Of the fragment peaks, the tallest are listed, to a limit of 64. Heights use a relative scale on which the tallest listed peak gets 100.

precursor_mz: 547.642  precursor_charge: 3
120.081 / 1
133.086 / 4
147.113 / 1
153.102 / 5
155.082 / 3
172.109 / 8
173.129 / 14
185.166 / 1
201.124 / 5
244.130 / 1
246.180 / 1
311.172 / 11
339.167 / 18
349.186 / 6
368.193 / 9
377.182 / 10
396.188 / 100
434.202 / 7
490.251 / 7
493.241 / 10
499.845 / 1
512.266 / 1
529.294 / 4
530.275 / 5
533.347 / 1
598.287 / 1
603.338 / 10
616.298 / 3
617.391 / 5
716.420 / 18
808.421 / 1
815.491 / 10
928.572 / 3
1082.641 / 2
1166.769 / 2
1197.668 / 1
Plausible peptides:
1. TVSGVN[+0.9840]GPLVILDEVK | confident
Mods: deamidation on N6
Chemical formula: C73H125N17O25
Calculated monoisotopic mass: 1639.9033 Da
Intensity explained: 27%
Residues whose order the peaks leave open: T1-V2, S3-V5, D13-E14
Ion assignments:
120.081 / 1 [unassigned]
133.086 / 4 [unassigned]
147.113 / 1 [y(1)]
153.102 / 5 [unassigned]
155.082 / 3 [unassigned]
172.109 / 8 [unassigned]
173.129 / 14 [a(2)]
185.166 / 1 [unassigned]
201.124 / 5 [b(2)]
244.130 / 1 [internal VSG]
246.180 / 1 [y(2)]
311.172 / 11 [unassigned]
339.167 / 18 [unassigned]
349.186 / 6 [unassigned]
368.193 / 9 [unassigned]
377.182 / 10 [unassigned]
396.188 / 100 [unassigned]
434.202 / 7 [unassigned]
490.251 / 7 [y(4)]
493.241 / 10 [unassigned]
499.845 / 1 [unassigned]
512.266 / 1 [unassigned]
529.294 / 4 [unassigned]
530.275 / 5 [unassigned]
533.347 / 1 [unassigned]
598.287 / 1 [b(7)-18]
603.338 / 10 [y(5)]
616.298 / 3 [b(7)]
617.391 / 5 [unassigned]
716.420 / 18 [y(6)]
808.421 / 1 [b(9)-18]
815.491 / 10 [y(7)]
928.572 / 3 [y(8)]
1082.641 / 2 [y(10)]
1166.769 / 2 [unassigned]
1197.668 / 1 [y(11)]

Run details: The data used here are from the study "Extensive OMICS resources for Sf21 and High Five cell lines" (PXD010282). The study's record names Spodoptera frugiperda and Trichoplusia ni. The sample: strain: High Five; material: cells; extract: tryptic peptides, high pH reversed-phase prefractionated; method: MaxQuant Andromeda peak list, HCD FTMS. Proteolysis: trypsin. Fragments with a clear isotope pattern were recalculated as singly charged ions.